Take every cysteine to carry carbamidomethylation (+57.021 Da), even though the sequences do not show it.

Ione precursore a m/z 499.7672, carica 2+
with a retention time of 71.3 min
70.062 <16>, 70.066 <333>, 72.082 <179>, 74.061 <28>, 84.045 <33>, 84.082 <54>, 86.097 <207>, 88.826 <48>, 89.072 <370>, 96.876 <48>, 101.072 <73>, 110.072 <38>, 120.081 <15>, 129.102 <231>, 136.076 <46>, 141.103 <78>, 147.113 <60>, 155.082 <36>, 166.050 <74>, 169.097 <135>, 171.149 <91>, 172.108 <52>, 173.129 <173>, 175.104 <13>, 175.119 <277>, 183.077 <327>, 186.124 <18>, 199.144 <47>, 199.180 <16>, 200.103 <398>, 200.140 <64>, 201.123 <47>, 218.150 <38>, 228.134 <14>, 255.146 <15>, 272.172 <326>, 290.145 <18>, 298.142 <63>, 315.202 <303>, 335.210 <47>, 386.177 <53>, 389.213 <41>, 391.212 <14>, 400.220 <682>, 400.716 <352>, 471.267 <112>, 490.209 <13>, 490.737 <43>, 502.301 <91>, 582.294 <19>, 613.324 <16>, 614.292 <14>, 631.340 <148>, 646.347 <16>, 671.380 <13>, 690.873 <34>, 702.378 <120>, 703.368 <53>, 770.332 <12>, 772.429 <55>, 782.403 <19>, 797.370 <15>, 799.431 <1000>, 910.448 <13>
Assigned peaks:
y7 799.431
y7(2+) 400.220
b2 200.103
immonium P 70.066
b2-NH3 183.077
y1 175.119
immonium L/I 86.097
immonium V 72.082
y5 631.340
int PA 169.097
y6 702.378
y4 502.301
int PA-CO 141.103
immonium Q 101.072
int PAE 298.142
a2 172.108
y3 389.213
immonium E-H2O 84.045
y7-NH3 782.403
y2 290.145
y7-H2O(2+) 391.212
Putative IDs:
1. AQPAEIVDR | 99%
PTMs: none
Chemical formula: C42H71N13O15
Monoisotopic mass: 997.5193 Da
Bond coverage: 7 of 8
Order not fixed by the main ion series: A1-Q2

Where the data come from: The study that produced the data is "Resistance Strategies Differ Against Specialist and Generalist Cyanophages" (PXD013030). Sample conditions: organism: Synechococcus; treatment: cyanophage infection. Digestion protease: trypsin. The instrument in this experiment was Q Exactive; ions were fragmented by HCD.